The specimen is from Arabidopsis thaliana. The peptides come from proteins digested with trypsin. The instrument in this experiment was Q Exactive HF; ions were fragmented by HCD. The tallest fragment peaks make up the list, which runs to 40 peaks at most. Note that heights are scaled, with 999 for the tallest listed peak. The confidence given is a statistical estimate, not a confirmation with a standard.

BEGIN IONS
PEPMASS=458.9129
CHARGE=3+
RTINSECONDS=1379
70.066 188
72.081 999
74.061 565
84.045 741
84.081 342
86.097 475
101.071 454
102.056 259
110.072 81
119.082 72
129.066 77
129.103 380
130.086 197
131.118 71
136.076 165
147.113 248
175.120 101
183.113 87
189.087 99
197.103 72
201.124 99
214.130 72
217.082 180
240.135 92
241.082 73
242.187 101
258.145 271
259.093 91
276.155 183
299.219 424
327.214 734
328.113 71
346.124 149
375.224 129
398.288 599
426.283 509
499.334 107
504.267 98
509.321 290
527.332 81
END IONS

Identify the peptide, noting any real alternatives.
RGIVTQSEEVEK
Posterior probability: 0.99

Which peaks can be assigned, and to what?
Imm-V = 72.08; y1^2 = 74.06; Imm-E-18 = 84.05; Imm-K-17 = 84.08; Imm-L/I = 86.10; Imm-Q = 101.07; Imm-E = 102.06; y1-18 = 129.10; y1-17 = 130.09; y1 = 147.11; internal VT-18 = 183.11; internal SE-28 = 189.09; b2-17 = 197.10; internal VT = 201.12; b2 = 214.13; internal SE = 217.08; internal EE-18 = 241.08; y2-18 = 258.15; internal EE = 259.09; y2 = 276.16; a3 = 299.22; b3 = 327.21; internal SEE-18 = 328.11; internal SEE = 346.12; y3 = 375.22; a4 = 398.29; b4 = 426.28; a5 = 499.33; y4 = 504.27; b5-18 = 509.32; b5 = 527.33

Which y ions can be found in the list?
y1, y2, y3 and y4.

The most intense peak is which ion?
That's Imm-V at m/z 72.081, in other words the immonium ion of valine.